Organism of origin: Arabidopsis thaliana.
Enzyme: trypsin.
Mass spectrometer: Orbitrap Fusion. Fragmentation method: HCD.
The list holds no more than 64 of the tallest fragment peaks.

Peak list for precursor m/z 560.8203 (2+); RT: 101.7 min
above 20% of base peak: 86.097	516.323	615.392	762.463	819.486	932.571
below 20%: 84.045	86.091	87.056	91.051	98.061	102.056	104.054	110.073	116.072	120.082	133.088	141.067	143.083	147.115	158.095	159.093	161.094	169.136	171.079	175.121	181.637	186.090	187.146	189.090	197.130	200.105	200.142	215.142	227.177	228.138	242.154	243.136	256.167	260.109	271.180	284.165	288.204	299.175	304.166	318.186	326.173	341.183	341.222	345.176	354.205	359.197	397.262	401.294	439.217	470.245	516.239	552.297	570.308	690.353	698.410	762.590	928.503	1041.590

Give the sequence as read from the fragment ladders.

The precursor ion at m/z 560.8203 carries charge 2+, so its neutral mass is 1119.626 Da.

Reading from the C-terminal end, the y series starts at water plus a proton (19.018):
y1 175.121: +156.103 = R
y2 288.204: +113.083 = L/I
y3 401.294: +113.090 = L/I
y4 516.323: +115.029 = D
y5 615.392: +99.069 = V
y6 762.463: +147.071 = F
y7 819.486: +57.023 = G
y8 932.571: +113.085 = L/I
Whole peptide (MH+) minus the last y ion: 188.06 = a gap, perhaps G + M, or S + T

b-ion ladder, read starting at the N-terminus, from a single proton (1.007):
b2 189.090: +188.083 = a gap, perhaps S + T
b4 359.197: +170.107 = a gap, perhaps A + V, or G + L/I

That gives <gap 188.083>LGFVDLLR; these steps do not settle the rest. Any L could be I.

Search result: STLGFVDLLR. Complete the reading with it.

ST weighs 188.080, for the gap of 188.083.
Its calculated mass is 1119.629 Da, and the precursor gives 1119.626.

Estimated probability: 0.99
Identified fragments: 86.097 is imm(L/I) | 120.082 is imm(F) | 158.095 is y1-NH3 | 161.094 is a2 | 171.079 is b2-H2O | 175.121 is y1 | 187.146 is int(TL-CO) | 189.090 is b2 | 197.130 is int(TL-H2O) | 215.142 is int(TL) | 227.177 is int(LL) | 271.180 is y2-NH3 | 284.165 is b3-H2O | 288.204 is y2 | 318.186 is int(LGF) | 341.183 is b4-H2O | 359.197 is b4 | 401.294 is y3 | 516.323 is y4 | 615.392 is y5 | 762.463 is y6 | 819.486 is y7 | 932.571 is y8